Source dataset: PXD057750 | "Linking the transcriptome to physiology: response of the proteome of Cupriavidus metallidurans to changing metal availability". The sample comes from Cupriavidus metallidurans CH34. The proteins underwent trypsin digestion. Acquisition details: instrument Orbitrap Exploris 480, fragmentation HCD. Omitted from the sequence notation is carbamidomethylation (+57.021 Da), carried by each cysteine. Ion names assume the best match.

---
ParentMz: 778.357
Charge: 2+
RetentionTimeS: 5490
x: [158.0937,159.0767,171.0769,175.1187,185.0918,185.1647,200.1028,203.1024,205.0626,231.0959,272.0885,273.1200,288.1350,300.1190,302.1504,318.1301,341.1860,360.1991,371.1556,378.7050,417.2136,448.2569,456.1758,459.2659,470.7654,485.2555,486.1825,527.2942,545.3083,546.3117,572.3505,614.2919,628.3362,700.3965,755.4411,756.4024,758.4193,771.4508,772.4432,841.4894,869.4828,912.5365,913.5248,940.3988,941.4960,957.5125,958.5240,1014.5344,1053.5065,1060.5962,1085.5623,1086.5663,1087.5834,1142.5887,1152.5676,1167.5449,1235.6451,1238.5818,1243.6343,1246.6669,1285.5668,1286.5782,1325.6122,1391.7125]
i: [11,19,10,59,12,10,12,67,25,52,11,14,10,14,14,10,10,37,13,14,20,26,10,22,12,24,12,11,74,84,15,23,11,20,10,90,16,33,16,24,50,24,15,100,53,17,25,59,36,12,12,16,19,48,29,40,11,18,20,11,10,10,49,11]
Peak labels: y1 (175.1187) | y4 (614.2919) | y7 (1053.5065) | y8 (1167.5449) | y9 (1238.5818) | y10 (1325.6122) | b2 (231.0959) | b3 (318.1301) | y1-NH3 (158.0937) | b3-H2O (300.1190) | b4-H2O (371.1556) | b5-NH3 (486.1825) | a2 (203.1024) | int(SAN) (273.1200) | int(YYE) (456.1758)
Best hit: TESANLYYEYFR [99%]
Modifications: none | Chemical formula: C72H98N16O23 | Share of listed intensity explained: 26% | Backbone bonds with an ion: 6 of 11 | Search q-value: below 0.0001 | Protein's organism: Cupriavidus metallidurans | Stretches of unproven order: T1-E2, L6-Y8, E9-F11
Probable second peptide in the scan: RAELASAGIAFTGAGGEAQLVANR, charge 3, m/z 777.41; its peaks: y3 (360.1991) | y4 (459.2659) | y5 (572.3505) | b6 (628.3362) | b8 (756.4024) | y7 (771.4508) | b9 (869.4828) | y9 (957.5125) | y10 (1014.5344) | y11 (1085.5623) | b11 (1087.5834) | y12 (1142.5887) | y13 (1243.6343)